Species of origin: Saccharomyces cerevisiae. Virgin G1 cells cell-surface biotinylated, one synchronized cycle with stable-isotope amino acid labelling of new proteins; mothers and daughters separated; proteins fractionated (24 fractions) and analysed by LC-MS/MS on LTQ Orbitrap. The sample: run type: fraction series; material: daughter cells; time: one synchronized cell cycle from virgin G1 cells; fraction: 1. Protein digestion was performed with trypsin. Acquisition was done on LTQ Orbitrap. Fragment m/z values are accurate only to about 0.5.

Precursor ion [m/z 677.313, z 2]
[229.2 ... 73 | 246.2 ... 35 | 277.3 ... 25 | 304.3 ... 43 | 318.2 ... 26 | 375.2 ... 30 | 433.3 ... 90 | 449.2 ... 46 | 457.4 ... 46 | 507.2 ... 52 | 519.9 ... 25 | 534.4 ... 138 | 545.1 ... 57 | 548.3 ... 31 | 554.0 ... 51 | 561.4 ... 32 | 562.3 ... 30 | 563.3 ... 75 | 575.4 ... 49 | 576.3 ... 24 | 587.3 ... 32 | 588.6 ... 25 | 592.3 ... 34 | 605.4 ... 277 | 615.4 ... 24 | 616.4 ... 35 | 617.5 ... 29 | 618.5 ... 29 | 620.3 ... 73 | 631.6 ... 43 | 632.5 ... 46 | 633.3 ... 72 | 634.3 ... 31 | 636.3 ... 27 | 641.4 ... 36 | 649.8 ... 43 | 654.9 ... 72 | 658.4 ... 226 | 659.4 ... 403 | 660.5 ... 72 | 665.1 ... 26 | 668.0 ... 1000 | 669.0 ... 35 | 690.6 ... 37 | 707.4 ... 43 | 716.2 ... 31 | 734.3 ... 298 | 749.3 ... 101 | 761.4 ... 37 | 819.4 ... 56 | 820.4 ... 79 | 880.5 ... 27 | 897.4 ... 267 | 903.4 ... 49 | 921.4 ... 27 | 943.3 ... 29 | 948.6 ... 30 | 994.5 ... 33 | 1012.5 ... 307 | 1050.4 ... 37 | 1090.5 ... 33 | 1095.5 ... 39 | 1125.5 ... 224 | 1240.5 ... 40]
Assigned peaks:
- y2, 304.3
- y3, 433.3
- y4, 534.4
- y5, 605.4
- y6, 734.3
- y7, 897.4
- y8, 1012.5
- y9, 1125.5
- y10, 1240.5
- b2, 229.2
- b4, 457.4
- b5, 620.3
- b6, 749.3
- b7, 820.4
- b8, 921.4
- b9, 1050.4
- y5-H2O, 587.3
- y7-NH3, 880.5
- y8-H2O, 994.5
- b8-H2O, 903.4
- a5, 592.3
- precursor-H2O++, 668.0
Assignment: IDIDYEATEER - 99%
Modifications: none
Theoretical neutral mass: 1352.6096 Da
Intensity explained: 60%
Bonds covered: 9 of 10
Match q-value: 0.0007
Protein: ATP-dependent kinase YFH7 (YFH7, P43591)
Location: 295-305
Taxon: Saccharomyces cerevisiae
Neutral mass: 1352.611 Da